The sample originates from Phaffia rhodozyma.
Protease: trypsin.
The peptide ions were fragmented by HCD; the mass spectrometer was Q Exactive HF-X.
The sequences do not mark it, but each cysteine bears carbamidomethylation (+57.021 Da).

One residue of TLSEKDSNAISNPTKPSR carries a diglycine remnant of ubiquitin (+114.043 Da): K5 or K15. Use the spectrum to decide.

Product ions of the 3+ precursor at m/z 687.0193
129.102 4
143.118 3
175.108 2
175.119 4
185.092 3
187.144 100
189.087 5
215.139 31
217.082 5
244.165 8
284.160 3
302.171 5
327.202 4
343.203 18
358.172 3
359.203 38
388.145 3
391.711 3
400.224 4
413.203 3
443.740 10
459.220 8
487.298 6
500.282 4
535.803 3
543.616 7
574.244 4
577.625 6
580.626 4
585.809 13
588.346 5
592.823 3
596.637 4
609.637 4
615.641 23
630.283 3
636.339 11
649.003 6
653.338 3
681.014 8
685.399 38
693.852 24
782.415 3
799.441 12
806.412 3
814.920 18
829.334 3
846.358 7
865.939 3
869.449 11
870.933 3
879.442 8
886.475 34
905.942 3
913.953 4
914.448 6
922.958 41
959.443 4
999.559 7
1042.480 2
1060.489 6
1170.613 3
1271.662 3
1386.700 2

The site is K5, and the peptide is written TLSEK(+114.04)DSNAISNPTKPSR. Supporting ion data: y6 at 685.399, y13^2+ at 693.852 and y8 at 886.475. Fit: K5, not K15.

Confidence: secure
Peak identities: 175.119 (y1) | 185.092 (int. PS) | 187.144 (a2) | 189.087 (int. SE-CO) | 215.139 (b2) | 217.082 (int. SE) | 284.160 (b3-H2O) | 302.171 (b3) | 327.202 (int. PTK) | 343.203 (y6^2+) | 358.172 (int. K(+114.04)D) | 359.203 (y3) | 388.145 (int. DSNA) | 391.711 (y7-NH3^2+) | 400.224 (y7^2+) | 413.203 (b4-H2O) | 443.740 (y8^2+) | 459.220 (int. SEK(+114.04)) | 487.298 (y4) | 500.282 (y9^2+) | 535.803 (y10^2+) | 574.244 (int. SEK(+114.04)D) | 588.346 (y5) | 592.823 (y11^2+) | 615.641 (y16^3+) | 636.339 (y12^2+) | 653.338 (y17^3+) | 681.014 (parent-H2O^3+) | 685.399 (y6) | 693.852 (y13^2+) | 782.415 (y7-NH3) | 799.441 (y7) | 806.412 (y14-NH3^2+) | 814.920 (y14^2+) | 869.449 (y8-NH3) | 870.933 (y15-NH3^2+) | 879.442 (y15^2+) | 886.475 (y8) | 913.953 (y16-H2O^2+) | 914.448 (y16-NH3^2+) | 922.958 (y16^2+) | 999.559 (y9) | 1042.480 (b9-H2O) | 1060.489 (b9) | 1271.662 (y12) | 1386.700 (y13)